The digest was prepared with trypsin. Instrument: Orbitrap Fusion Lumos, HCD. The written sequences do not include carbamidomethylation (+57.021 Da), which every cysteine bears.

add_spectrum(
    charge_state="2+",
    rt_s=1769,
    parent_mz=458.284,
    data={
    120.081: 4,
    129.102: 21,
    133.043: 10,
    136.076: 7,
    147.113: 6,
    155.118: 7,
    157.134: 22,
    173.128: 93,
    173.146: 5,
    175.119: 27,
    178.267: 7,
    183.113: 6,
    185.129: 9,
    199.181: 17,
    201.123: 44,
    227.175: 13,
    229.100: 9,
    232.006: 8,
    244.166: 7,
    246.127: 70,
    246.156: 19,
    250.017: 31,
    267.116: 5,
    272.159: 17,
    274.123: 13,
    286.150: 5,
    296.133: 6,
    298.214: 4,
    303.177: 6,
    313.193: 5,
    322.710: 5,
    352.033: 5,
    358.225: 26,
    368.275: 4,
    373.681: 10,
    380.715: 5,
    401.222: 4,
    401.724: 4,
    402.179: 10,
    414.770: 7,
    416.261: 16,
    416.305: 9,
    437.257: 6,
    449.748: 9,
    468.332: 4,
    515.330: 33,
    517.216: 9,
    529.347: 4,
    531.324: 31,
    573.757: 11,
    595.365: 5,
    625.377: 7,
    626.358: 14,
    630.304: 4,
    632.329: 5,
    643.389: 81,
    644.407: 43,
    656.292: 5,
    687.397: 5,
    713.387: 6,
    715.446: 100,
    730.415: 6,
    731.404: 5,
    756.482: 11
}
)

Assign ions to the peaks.
y1+ at 175.119, y3+ at 416.305, y4+ at 531.324, y5+ at 644.407, y5++ at 322.710, y6+ at 715.446, y6++ at 358.225, y7++ at 414.770, b2+ at 201.123, b3+ at 272.159, b2-H2O+ at 183.113, a2+ at 173.128, a3+ at 244.166, int. LA-CO at 157.134, int. LA at 185.129, int. LAL at 298.214

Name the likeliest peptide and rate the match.
SLALDLKR
Probability correct: 0.99
Close rivals: -
Further peaks fit a co-eluting peptide: CLQVLQR, charge 2, m/z 458.76; its peaks: b2+ at 274.123, y2+ at 303.177, b3+ at 402.179, y3+ at 416.261, y4+ at 515.330, y5+ at 643.389